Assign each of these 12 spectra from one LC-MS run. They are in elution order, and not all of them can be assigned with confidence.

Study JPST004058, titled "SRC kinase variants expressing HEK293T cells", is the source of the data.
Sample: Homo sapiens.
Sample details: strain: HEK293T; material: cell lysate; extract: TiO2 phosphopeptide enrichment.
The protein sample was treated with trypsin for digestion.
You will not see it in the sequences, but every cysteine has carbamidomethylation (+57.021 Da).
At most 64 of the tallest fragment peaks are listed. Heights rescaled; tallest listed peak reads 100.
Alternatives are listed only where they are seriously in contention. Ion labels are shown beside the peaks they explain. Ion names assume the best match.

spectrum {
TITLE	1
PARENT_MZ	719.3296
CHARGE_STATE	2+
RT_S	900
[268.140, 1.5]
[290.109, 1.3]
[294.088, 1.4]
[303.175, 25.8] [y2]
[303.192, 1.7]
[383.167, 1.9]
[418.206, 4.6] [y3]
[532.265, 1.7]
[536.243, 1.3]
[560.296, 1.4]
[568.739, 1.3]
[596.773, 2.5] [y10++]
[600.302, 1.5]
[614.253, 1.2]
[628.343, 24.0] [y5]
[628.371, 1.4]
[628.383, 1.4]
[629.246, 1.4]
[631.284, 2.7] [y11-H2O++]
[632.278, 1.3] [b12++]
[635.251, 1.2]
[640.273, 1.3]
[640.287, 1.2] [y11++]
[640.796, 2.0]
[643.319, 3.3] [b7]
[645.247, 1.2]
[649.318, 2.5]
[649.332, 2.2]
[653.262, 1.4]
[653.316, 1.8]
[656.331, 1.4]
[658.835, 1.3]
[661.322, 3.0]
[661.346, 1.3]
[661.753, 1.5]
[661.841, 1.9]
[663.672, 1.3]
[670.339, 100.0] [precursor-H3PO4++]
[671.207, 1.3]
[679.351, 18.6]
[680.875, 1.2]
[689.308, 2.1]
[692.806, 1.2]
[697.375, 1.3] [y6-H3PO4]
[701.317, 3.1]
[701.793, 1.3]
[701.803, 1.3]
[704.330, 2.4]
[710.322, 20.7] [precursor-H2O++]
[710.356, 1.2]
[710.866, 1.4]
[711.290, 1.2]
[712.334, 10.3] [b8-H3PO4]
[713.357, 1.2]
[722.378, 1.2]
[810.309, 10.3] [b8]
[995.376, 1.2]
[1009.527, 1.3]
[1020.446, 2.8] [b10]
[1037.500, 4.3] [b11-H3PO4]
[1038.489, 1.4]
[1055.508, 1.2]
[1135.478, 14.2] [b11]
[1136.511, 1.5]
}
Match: ASSSGPRS[+79.9663]PLDQR
Assignment confidence: almost certain
PTMs: phosphorylation on S8 | Calculated mass: 1436.6409 Da | Matched intensity: 72% | Bonds covered: 7 of 12 | Taxon: Homo sapiens

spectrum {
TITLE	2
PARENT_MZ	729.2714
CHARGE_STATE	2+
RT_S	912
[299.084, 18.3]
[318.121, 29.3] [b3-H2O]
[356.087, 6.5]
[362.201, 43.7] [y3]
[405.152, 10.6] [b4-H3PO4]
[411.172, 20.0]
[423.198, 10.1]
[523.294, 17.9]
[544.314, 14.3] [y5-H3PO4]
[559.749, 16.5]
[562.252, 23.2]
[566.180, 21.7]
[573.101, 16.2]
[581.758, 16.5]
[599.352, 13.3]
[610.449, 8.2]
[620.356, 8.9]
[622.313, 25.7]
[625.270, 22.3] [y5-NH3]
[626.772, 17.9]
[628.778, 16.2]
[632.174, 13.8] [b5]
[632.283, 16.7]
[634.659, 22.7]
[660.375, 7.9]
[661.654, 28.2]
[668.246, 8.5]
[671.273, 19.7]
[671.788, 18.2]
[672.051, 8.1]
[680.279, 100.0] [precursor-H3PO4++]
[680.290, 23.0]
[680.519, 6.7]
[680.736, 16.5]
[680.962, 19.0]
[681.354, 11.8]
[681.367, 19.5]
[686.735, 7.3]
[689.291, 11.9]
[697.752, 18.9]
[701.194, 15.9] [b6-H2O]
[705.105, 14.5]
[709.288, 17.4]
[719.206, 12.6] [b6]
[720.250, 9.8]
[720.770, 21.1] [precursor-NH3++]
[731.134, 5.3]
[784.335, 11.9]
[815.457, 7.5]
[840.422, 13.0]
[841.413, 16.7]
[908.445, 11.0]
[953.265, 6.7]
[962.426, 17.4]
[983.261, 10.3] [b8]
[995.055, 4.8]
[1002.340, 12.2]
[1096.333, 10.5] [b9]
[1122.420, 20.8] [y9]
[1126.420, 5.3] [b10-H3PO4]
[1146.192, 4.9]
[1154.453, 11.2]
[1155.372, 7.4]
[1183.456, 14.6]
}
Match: [-17.0265]-QSHS[+79.9663]ESPS[+79.9663]LQSK
Assignment confidence: less likely
Other possibilities: [-17.0265]-QSHS[+79.9663]ES[+79.9663]PSLQSK, less likely; [-17.0265]-QS[+79.9663]HSESPS[+79.9663]LQSK, less likely; [-17.0265]-QS[+79.9663]HSES[+79.9663]PSLQSK, less likely
The doubt is over which residue is modified.
Taxon: Homo sapiens

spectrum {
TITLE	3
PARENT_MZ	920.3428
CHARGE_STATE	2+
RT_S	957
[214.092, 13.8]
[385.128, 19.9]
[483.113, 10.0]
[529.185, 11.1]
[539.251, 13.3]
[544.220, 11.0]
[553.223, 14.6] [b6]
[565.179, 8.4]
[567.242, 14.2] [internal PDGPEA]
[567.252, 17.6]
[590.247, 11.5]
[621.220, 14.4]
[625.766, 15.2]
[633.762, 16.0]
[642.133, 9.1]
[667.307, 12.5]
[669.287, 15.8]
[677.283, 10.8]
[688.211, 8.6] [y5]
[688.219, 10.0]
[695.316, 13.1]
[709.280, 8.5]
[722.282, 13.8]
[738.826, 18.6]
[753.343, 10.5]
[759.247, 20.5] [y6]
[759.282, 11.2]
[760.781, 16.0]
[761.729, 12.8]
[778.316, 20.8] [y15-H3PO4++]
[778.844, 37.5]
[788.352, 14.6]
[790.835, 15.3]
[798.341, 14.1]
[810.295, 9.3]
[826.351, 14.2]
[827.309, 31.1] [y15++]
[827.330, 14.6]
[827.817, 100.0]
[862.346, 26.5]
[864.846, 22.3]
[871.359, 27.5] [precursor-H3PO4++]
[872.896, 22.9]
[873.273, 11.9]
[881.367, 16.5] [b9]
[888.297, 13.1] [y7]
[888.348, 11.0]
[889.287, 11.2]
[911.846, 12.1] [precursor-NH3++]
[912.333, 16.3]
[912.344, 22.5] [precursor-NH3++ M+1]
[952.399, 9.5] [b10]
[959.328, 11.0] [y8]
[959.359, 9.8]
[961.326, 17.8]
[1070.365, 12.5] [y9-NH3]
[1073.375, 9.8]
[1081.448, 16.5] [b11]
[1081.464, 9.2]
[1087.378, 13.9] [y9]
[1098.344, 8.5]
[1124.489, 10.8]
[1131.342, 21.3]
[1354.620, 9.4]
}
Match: ADPDGPEAQAEACS[+79.9663]GER
Assignment confidence: highly likely
PTMs: phosphorylation on S14 | Calculated mass: 1838.6778 Da | Matched intensity: 26% | Bonds covered: 7 of 16 | Taxon: Homo sapiens

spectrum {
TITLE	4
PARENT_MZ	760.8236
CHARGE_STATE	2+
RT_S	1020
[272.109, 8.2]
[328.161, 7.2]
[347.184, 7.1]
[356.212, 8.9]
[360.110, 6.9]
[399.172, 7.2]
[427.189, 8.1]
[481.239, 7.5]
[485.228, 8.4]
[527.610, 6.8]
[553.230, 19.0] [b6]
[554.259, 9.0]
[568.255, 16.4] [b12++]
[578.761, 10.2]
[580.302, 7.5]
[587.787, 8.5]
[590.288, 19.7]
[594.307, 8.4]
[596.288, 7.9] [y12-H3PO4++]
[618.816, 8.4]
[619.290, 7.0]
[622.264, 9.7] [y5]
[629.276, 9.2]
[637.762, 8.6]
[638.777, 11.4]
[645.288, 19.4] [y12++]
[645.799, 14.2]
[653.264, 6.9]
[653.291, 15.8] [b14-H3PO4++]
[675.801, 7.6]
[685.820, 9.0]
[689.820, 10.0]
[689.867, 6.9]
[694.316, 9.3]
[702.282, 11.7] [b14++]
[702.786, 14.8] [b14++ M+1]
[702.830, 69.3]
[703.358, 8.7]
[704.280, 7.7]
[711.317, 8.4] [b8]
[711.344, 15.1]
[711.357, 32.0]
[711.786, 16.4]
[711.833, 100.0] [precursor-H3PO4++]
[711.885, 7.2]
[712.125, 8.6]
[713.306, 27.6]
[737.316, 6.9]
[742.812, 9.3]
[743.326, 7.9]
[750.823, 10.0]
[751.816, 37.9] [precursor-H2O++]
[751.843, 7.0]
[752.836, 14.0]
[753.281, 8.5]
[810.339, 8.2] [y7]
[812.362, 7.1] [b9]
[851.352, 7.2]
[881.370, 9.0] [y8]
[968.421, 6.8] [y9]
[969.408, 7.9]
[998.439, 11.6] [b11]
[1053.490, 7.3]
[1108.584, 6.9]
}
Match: GSSPSHSATSVHTS[+79.9663]V
Assignment confidence: about even
Other possibilities: GSSPSHSATSVHT[+79.9663]SV, about even; GSSPSHSATS[+79.9663]VHTSV, less likely
The doubt is over which residue is modified.
Taxon: Homo sapiens

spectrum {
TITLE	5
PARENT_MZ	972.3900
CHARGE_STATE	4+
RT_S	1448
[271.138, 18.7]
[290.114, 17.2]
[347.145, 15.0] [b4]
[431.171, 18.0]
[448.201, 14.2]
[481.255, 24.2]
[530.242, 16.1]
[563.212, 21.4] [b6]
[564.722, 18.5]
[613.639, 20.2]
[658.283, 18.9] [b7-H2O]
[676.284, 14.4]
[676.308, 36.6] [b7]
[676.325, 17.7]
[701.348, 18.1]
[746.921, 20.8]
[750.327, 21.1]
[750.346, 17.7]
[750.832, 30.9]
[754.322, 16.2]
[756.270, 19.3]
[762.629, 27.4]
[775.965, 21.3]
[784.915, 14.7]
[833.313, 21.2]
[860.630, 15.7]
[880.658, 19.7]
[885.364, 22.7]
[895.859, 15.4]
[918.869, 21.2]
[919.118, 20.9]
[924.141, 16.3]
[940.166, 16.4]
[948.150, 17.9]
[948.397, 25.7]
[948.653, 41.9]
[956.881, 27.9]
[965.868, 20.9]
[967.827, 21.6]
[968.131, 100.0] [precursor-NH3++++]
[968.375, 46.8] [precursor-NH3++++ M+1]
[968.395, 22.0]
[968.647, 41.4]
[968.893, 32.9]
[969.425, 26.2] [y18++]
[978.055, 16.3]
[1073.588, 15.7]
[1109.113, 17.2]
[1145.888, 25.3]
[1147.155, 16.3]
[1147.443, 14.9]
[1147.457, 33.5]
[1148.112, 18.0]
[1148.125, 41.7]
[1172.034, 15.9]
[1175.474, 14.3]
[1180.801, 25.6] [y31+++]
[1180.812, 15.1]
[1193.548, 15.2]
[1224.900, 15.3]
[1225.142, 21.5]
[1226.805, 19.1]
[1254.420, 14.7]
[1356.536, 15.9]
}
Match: GGTMTDLDEQEDES[+79.9663]METTGKDEDENSTGNKGEQTK
Assignment confidence: less likely
Other possibilities: GGTMTDLDEQEDESMETTGKDEDENSTGNKGEQT[+79.9663]K, less likely; GGTMTDLDEQEDESMETTGKDEDENS[+79.9663]TGNKGEQTK, less likely
The doubt is over which residue is modified.

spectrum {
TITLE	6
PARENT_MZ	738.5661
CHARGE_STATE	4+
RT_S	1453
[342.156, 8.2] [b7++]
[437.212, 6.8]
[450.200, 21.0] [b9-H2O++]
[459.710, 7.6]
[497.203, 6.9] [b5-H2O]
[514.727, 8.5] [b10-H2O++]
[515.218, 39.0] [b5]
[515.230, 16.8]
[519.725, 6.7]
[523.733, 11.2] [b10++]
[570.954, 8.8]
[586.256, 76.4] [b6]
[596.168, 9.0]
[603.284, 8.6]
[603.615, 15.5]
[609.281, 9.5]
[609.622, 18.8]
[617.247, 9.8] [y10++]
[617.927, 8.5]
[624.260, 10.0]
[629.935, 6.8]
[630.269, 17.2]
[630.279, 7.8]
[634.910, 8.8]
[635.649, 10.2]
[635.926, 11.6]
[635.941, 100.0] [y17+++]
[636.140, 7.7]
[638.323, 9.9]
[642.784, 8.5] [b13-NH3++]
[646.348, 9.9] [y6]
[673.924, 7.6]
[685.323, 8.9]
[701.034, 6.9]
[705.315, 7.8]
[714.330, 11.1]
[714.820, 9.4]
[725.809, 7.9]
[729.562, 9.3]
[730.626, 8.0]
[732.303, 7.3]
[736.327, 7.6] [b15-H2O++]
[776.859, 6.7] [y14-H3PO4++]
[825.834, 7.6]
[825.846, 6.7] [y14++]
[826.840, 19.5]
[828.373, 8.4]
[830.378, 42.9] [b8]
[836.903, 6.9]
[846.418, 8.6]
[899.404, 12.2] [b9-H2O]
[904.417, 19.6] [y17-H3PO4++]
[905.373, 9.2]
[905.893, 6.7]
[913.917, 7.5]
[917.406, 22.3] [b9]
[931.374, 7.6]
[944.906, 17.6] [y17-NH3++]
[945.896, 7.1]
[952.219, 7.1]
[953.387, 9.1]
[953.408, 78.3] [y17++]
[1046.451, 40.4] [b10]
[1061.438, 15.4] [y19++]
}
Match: RGEGDAPFSEPGTTSTQRPS[+79.9663]S[+79.9663]PETATK
Assignment confidence: less likely
Other possibilities: RGEGDAPFSEPGTTS[+79.9663]TQRPSS[+79.9663]PETATK, less likely; RGEGDAPFSEPGTT[+79.9663]STQRPSS[+79.9663]PETATK, less likely; RGEGDAPFSEPGTTSTQRPSS[+79.9663]PET[+79.9663]ATK, less likely
The doubt is over which residue is modified.

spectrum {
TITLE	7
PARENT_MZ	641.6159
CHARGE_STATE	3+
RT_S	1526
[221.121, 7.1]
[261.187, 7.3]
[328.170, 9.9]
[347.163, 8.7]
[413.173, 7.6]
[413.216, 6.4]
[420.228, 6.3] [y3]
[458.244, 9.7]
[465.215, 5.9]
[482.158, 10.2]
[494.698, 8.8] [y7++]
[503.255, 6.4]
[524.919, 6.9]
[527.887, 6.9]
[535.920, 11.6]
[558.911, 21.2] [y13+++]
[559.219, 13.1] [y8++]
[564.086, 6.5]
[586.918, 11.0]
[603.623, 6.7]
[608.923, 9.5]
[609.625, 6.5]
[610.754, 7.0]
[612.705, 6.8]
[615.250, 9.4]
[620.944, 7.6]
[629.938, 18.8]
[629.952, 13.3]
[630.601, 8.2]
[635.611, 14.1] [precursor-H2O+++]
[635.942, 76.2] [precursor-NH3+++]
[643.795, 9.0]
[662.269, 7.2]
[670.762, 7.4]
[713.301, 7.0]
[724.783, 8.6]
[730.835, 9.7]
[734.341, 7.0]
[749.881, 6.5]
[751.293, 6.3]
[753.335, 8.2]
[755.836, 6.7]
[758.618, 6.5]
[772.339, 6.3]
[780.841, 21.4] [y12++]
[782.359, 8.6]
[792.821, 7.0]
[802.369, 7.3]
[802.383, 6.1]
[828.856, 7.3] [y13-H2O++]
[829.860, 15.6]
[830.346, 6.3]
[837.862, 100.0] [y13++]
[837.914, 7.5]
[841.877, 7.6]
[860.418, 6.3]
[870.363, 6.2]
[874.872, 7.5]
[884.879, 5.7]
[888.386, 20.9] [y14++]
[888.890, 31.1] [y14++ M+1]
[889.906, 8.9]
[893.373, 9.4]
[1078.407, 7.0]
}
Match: FTNTQITEHY[+79.9663]STCIK
Assignment confidence: highly likely
PTMs: phosphorylation on Y10 | Calculated mass: 1921.8281 Da | Matched intensity: 43% | Bonds covered: 6 of 14 | Taxon: Homo sapiens

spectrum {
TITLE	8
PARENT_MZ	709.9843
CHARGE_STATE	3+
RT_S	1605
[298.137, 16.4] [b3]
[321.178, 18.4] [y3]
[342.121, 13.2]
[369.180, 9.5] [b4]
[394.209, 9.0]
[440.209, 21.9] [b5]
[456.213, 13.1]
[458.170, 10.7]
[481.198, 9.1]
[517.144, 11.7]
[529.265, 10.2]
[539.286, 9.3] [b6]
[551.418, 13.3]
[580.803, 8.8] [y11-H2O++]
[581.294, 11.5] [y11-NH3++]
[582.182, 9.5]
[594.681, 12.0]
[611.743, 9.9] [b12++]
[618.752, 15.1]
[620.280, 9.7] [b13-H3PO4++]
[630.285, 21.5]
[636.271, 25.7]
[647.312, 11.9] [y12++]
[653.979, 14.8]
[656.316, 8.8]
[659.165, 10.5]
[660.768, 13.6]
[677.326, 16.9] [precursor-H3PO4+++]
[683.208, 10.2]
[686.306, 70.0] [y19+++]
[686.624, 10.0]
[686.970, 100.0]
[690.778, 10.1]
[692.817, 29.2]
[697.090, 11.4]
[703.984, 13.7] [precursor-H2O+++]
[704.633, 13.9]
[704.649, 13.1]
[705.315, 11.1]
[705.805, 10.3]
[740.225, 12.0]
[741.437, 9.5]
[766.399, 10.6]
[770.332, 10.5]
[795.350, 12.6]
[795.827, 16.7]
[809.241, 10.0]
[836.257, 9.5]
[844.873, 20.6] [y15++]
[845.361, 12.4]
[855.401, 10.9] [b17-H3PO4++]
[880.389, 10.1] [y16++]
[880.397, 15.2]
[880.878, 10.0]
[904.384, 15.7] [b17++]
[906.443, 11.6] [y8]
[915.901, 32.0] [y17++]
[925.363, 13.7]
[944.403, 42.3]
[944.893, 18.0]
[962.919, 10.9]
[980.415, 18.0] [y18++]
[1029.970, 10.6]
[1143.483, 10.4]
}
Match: APEAAVS[+79.9663]EDGKSDDELLSSK
Assignment confidence: about even
Other possibilities: APEAAVSEDGKS[+79.9663]DDELLSSK, less likely
The doubt is over which residue is modified.
Taxon: Homo sapiens

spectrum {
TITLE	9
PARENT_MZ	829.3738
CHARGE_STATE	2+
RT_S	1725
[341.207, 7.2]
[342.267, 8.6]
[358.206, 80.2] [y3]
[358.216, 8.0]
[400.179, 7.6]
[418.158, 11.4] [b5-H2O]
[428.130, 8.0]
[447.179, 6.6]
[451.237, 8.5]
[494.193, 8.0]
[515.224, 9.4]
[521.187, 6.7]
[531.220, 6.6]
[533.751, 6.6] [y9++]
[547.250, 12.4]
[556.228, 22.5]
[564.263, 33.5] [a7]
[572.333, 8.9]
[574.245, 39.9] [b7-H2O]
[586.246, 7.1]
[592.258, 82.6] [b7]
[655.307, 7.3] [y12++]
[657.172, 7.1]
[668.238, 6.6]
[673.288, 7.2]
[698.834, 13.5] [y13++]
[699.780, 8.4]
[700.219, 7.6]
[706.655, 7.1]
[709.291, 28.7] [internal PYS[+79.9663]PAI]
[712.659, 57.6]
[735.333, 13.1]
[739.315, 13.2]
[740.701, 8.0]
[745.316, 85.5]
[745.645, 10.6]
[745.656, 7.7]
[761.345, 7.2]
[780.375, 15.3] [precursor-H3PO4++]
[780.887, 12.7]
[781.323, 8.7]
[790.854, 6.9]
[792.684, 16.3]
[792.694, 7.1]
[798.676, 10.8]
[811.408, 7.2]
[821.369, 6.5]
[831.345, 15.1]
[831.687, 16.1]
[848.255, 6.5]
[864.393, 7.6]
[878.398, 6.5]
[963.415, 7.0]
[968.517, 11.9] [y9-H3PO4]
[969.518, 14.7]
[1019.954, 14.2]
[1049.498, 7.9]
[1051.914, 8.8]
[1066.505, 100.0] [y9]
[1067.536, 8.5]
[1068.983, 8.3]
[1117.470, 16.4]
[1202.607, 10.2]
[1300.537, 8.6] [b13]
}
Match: SSSSSGVPYS[+79.9663]PAIPNK
Assignment confidence: more likely than not
Other possibilities: SSSSSGVPY[+79.9663]SPAIPNK, less likely
The doubt is over which residue is modified.
Taxon: Homo sapiens

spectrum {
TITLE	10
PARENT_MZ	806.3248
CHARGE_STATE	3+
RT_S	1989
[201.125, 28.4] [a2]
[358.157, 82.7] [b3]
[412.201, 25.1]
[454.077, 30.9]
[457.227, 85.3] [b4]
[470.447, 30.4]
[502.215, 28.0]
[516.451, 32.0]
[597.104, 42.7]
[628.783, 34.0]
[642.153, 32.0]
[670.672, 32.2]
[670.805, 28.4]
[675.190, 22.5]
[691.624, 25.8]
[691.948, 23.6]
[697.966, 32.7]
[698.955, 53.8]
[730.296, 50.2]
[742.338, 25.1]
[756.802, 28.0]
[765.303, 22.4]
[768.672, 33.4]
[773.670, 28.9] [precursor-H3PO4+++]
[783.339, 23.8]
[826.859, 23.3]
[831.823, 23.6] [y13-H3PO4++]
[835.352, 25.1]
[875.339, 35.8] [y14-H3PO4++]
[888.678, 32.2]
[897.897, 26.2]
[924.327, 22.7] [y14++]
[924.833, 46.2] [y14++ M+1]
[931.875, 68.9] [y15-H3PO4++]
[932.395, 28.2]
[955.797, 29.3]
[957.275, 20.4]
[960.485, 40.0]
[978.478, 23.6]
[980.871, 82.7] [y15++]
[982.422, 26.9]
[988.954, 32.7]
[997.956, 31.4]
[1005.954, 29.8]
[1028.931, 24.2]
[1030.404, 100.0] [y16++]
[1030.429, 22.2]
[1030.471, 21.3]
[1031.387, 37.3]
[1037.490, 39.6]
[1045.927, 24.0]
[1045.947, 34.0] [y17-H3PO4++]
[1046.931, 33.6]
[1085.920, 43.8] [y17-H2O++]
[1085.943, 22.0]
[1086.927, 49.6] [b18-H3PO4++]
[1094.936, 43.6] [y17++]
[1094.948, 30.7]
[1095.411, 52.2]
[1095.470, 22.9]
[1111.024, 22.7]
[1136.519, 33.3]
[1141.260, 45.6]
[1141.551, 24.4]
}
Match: DIEVLSEDTDY[+79.9663]EEDEVT[+79.9663]KK
Assignment confidence: more likely than not
Other possibilities: DIEVLSEDT[+79.9663]DY[+79.9663]EEDEVTKK, less likely
The doubt is over which residue is modified.
Taxon: Homo sapiens

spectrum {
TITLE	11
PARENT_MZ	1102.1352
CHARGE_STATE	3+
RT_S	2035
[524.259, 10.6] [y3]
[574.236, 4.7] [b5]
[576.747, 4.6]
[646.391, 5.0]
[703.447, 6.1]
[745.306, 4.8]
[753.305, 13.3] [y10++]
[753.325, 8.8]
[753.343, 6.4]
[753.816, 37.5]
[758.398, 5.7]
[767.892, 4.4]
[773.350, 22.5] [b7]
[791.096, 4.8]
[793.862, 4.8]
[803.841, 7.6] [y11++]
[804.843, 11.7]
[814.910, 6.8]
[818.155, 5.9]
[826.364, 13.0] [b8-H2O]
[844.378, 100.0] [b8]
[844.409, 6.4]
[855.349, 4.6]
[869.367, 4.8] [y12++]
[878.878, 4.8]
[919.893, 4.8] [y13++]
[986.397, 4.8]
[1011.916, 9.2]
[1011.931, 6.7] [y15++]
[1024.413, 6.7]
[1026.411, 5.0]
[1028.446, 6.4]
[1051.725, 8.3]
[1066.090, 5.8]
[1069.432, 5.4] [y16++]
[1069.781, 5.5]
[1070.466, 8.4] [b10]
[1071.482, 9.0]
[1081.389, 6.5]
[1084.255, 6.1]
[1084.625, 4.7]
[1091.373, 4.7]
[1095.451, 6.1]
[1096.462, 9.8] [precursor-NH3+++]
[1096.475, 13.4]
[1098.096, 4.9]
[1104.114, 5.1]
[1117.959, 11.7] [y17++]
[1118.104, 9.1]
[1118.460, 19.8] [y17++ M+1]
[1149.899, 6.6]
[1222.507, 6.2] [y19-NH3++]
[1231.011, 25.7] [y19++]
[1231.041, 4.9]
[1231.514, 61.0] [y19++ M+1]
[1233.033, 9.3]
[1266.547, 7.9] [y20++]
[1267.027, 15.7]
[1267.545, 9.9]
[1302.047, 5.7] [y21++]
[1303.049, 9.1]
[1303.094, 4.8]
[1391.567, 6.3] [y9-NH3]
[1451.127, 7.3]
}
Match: STEQQQAAPEPDPSTMTPQEQQQY[+79.9663]WYR
Assignment confidence: more likely than not
Other possibilities: STEQQQAAPEPDPSTMTPQEQQQYWY[+79.9663]R, less likely; STEQQQAAPEPDPSTMT[+79.9663]PQEQQQYWYR, less likely
The doubt is over which residue is modified.
Taxon: Homo sapiens

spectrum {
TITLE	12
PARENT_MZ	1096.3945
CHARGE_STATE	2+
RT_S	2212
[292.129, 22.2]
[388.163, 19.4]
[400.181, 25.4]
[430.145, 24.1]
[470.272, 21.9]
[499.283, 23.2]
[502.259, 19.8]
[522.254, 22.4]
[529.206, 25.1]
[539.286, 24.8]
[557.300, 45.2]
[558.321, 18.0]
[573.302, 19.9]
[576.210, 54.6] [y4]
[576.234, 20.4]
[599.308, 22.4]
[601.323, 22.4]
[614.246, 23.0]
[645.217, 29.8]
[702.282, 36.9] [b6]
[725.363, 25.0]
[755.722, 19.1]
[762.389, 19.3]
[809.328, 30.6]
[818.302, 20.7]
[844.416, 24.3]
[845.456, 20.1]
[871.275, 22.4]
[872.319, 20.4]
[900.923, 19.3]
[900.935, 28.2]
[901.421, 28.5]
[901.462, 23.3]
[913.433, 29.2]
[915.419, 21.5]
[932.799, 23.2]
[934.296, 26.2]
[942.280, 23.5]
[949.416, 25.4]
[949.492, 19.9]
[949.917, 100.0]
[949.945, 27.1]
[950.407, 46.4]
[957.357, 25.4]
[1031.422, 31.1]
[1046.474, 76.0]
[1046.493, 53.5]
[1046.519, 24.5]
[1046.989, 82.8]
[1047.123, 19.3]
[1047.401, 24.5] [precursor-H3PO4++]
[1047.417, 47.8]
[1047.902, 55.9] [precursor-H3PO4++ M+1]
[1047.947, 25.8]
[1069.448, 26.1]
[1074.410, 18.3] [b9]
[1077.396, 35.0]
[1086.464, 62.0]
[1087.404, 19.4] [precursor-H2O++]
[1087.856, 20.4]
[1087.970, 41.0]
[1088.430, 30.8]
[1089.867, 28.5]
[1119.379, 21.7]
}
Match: AEGEWEDQEALDY[+79.9663]FS[+79.9663]DK
Assignment confidence: about even